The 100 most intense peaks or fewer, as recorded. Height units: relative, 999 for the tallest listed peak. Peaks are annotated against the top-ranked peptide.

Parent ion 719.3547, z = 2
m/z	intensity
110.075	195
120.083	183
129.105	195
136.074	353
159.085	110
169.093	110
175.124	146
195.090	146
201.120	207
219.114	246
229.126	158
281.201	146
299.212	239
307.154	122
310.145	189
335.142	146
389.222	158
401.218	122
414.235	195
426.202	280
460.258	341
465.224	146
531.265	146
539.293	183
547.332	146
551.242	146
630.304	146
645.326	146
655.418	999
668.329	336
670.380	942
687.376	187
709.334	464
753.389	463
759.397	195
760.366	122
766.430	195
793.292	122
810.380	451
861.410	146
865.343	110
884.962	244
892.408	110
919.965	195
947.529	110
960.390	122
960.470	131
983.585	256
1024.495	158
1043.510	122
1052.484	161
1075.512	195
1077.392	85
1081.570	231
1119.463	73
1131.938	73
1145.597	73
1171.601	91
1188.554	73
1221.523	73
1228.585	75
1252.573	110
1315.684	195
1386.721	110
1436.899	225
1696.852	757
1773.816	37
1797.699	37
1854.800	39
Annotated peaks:
709.334: y6
810.380: y7
1024.495: y9
1252.573: y11
299.212: b3
414.235: b4
401.218: y4-64
861.410: y8-64
1075.512: y10-64
281.201: b3-18
120.083: Imm-F
Rank 1: GKIDVDTPFGNM[+15.9949]K (fairly high, 90%)
Modifications: oxidation on M12
Calculated monoisotopic mass: 1436.6970 Da
Precursor mass error: -1.5 ppm
Share of listed intensity explained: 17%
Bonds covered: 5 of 12
Order not fixed by the main ion series: G1-K2, V5-D6, P8-K13
Further peaks fit a co-eluting peptide: FAVAAPAAAASGGAAAAAPKEEEK/3 at m/z 719.37, with b2 219.114, b4 389.222, b5 460.258, y12 1171.601, y19 1696.852

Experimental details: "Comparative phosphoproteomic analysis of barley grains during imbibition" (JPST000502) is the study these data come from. Experimental condition: organism: Hordeum vulgare; strain: Golden Promise; material: embryo; extract: phosphopeptide enrichment (HAMMOC, titania). The protease used was trypsin. The instrument in this experiment was TripleTOF 5600.